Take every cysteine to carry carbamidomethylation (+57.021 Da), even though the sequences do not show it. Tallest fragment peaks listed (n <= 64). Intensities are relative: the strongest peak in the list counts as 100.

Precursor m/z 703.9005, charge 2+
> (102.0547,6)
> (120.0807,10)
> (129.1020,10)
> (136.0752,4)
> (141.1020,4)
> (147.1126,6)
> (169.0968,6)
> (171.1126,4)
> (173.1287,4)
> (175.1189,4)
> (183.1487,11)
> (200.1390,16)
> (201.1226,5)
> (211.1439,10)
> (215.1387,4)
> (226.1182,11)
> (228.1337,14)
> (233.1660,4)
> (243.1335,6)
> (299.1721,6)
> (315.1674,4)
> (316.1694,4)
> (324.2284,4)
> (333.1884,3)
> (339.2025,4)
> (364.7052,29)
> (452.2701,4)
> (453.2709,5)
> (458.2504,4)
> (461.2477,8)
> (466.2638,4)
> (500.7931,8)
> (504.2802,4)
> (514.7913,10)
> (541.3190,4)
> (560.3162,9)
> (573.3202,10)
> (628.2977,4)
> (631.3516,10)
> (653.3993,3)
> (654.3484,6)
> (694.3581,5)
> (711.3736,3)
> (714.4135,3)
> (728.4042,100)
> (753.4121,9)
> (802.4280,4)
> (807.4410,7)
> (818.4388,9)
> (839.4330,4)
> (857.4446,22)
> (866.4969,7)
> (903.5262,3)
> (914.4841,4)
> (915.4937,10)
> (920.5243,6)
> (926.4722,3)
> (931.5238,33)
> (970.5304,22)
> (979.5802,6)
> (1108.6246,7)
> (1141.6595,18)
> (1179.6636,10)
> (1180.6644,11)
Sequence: NLAELIVSTVGYK
Estimated probability: 0.99
Modifications: none
Elemental formula: C64H107N15O20
Error: +3.4 ppm
Intensity explained: 20%
Cleavages seen: 8 of 12
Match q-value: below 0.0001
Labelled peaks: [(102.0547, "imm(E)"), (129.1020, "y1-H2O"), (136.0752, "imm(Y)"), (147.1126, "y1"), (200.1390, "a2"), (228.1337, "b2"), (299.1721, "b3"), (466.2638, "y4"), (654.3484, "y6"), (753.4121, "y7"), (866.4969, "y8"), (979.5802, "y9"), (1108.6246, "y10"), (1179.6636, "y11"), (1180.6644, "y11 isotope")]

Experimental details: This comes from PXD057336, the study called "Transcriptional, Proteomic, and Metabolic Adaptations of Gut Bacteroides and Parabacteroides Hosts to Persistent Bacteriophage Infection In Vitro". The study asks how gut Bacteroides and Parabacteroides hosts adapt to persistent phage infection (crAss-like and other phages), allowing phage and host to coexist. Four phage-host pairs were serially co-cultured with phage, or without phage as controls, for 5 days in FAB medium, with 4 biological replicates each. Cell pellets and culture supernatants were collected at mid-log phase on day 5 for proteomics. The proteins had been digested by trypsin. Fragmentation: HCD; instrument: Orbitrap Exploris 480.